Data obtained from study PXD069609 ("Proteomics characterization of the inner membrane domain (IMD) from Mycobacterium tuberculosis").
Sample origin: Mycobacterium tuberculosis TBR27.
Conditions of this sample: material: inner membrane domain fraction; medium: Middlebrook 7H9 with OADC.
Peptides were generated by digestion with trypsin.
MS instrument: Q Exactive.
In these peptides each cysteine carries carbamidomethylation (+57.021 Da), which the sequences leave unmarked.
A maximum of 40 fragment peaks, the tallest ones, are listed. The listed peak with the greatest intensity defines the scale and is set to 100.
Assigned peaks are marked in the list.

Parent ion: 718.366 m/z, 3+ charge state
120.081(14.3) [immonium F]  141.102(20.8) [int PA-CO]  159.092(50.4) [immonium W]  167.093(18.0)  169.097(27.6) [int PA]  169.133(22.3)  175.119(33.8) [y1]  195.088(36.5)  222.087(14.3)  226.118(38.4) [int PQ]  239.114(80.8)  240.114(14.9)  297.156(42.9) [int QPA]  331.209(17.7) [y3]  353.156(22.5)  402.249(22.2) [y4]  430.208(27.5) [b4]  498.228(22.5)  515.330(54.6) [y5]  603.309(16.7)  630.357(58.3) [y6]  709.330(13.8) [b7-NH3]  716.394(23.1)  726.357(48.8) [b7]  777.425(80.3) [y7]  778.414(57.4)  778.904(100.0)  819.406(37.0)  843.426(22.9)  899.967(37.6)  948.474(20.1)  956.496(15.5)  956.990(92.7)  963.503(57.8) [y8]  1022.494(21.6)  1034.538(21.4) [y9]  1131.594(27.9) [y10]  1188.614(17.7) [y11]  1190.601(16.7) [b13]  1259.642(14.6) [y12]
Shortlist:
1. FGPQPAQPAAGPAWFDIAGVR (prob. 0.99)
Modified residues: none
Formula: C101H145N27O26
Intensity explained: 51%
Bond coverage: 13 of 20
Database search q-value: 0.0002
From protein: Uncharacterized protein Rv0493c (Rv0493c, P9WKU7)
Location: 83-103
Residues the ladder does not order: F1-Q4, P5-Q7, P8-A9, G19-V20